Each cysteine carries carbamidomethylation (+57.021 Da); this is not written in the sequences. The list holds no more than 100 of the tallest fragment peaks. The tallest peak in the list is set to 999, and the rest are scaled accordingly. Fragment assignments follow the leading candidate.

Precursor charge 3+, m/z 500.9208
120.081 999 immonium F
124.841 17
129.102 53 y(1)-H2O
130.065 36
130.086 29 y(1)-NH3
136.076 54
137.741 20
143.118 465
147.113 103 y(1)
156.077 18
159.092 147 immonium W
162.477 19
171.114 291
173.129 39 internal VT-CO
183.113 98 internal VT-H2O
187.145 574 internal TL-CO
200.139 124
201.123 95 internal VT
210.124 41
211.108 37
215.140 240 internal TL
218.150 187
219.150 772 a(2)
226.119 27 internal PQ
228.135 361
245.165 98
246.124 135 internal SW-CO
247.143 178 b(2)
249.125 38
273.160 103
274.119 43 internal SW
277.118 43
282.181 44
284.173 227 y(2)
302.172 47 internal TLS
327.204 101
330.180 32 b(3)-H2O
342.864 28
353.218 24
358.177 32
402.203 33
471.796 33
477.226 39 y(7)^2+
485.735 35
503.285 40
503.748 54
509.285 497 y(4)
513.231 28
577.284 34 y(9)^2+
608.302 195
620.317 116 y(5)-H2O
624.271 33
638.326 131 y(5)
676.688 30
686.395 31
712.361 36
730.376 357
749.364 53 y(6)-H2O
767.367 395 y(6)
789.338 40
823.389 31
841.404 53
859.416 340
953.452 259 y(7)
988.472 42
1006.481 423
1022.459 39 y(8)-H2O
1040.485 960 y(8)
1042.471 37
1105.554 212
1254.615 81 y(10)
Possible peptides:
- FVTLSWEEPQHK (very high)
Modified residues: none
Formula: C70H101N17O20
Share of listed intensity explained: 60%
From protein: Hemolin (LOC113504177, A0A7E5WPS0)
Residues: 555-566
Precursor neutral mass: 1499.741 Da

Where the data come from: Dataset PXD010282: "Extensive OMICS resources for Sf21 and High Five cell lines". Organisms in this study: Spodoptera frugiperda and Trichoplusia ni. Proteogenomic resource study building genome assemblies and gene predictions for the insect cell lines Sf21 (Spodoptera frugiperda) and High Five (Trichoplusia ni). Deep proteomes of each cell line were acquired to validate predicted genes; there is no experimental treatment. Sample details: strain: High Five; material: cells; extract: tryptic peptides, high pH reversed-phase prefractionated; method: MaxQuant Andromeda peak list, HCD FTMS. Proteolysis was carried out with trypsin. Processing: isotope clusters collapsed and converted to charge 1; other peaks left as measured.